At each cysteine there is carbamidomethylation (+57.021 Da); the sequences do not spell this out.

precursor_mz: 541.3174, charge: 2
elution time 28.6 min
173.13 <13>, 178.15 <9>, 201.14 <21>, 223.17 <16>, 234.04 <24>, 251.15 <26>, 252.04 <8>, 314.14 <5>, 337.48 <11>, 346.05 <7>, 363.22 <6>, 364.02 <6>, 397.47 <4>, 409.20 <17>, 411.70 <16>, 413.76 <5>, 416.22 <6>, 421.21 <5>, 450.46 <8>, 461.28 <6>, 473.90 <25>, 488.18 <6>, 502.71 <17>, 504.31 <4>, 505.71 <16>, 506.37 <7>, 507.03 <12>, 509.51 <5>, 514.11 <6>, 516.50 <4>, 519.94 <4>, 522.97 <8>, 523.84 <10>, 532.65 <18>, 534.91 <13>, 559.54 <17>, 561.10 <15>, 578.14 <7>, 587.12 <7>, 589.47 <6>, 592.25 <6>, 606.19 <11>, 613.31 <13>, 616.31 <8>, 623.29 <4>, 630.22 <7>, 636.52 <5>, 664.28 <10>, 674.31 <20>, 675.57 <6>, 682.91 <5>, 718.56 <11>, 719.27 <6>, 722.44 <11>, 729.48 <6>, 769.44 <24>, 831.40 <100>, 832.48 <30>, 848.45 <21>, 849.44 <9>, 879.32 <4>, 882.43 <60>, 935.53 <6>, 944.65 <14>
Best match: HILELLESK, 99%
Modifications: none
Theoretical neutral mass: 1080.6179 Da
Mass error: +2.2 ppm
Share of listed intensity explained: 35%
Bond coverage: 8 of 8
Annotated peaks:
ion	m/z
y7	831.40
y7 isotope	832.48
b2	251.15
y2	234.04
b7	848.45
a2	223.17
y8	944.65
y6	718.56
b5	606.19
b7 isotope	849.44
y3	363.22
b8	935.53
b6	719.27
y5	589.47

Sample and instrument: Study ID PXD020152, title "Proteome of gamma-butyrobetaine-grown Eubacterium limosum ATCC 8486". Material from Eubacterium limosum was analysed. Recorded for this sample: strain: ATCC 8486; genome: CP019962.1; material: cells; treatment: gamma-butyrobetaine as growth substrate; dose: 50 mM; medium: defined anaerobic low salt medium. The proteins were cleaved with trypsin. The instrument was Orbitrap Fusion. The fragment scans are low resolution (about ±0.5 m/z).